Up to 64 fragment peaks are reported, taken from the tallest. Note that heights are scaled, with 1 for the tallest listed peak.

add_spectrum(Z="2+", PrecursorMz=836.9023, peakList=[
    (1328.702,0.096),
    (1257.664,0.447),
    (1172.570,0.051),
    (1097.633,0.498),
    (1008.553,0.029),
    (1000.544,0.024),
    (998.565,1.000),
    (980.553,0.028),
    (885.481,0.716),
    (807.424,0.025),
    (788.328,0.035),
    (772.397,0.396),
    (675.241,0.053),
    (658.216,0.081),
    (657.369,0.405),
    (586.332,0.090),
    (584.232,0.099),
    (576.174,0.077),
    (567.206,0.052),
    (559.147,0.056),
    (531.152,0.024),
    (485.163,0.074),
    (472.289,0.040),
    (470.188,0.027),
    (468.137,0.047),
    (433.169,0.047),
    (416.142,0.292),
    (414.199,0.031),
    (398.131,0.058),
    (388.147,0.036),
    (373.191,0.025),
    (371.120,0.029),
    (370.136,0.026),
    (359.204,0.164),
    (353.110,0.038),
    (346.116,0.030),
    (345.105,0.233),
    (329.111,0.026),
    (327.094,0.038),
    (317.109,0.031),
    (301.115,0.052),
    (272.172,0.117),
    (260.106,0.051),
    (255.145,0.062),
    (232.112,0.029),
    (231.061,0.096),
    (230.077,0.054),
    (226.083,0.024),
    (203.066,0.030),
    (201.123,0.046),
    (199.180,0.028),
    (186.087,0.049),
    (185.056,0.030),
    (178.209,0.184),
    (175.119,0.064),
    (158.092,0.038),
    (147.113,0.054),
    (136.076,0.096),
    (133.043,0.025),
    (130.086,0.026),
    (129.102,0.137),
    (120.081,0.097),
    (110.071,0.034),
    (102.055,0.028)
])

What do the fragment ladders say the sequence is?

The precursor ion (m/z 836.9023, charge 2+) has a neutral mass of 1671.790 Da.

y series | from C-terminus | start H2O + H+ (19.018):
y1 175.119: +156.101 = R
y2 272.172: +97.053 = P
y3 359.204: +87.032 = S
y4 472.289: +113.085 = L/I
y5 586.332: +114.043 = N
y6 657.369: +71.037 = A
y7 772.397: +115.028 = D
y8 885.481: +113.084 = L/I
y9 998.565: +113.084 = L/I
y10 1097.633: +99.068 = V
y11 1257.664: +160.031 = C(+57.02)
y12 1328.702: +71.038 = A
The whole peptide (MH+) lies 344.10 above the last y ion, matching unidentified residues

b series | from N-terminus | start H+ (1.007):
b2 231.061: +230.054 = tentatively D + D
b3 345.105: +114.044 = N
b4 416.142: +71.037 = A
b5 576.174: +160.032 = C(+57.02)
b6 675.241: +99.067 = V
b7 788.328: +113.087 = L/I

Result: [230.054 Da]NAC(+57.02)VLLDANLSPR, incomplete where a mass is shown. Read L as L or I.

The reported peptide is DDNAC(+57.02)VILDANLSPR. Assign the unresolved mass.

The gap of 230.054 is DD, calculated 230.054.
The peptide's calculated mass is 1671.789 Da.

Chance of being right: 99%
Peaks accounted for: 133.043 = C(cam) immonium, 158.092 = y1-NH3, 175.119 = y1, 186.087 = int. NA, 201.123 = int. LS, 203.066 = a2, 230.077 = int. DN, 231.061 = b2, 232.112 = int. C(+57.02)V-CO, 255.145 = y2-NH3, 260.106 = int. C(+57.02)V, 272.172 = y2, 301.115 = int. DNA, 317.109 = a3, 327.094 = b3-H2O, 345.105 = b3, 346.116 = int. NAC(+57.02), 359.204 = y3, 373.191 = int. C(+57.02)VI, 388.147 = a4, 398.131 = b4-H2O, 414.199 = int. LDAN, 416.142 = b4, 472.289 = y4, 559.147 = b5-NH3, 576.174 = b5, 586.332 = y5, 657.369 = y6, 658.216 = b6-NH3, 675.241 = b6, 772.397 = y7, 788.328 = b7, 885.481 = y8, 980.553 = y9-H2O, 998.565 = y9, 1097.633 = y10, 1257.664 = y11, 1328.702 = y12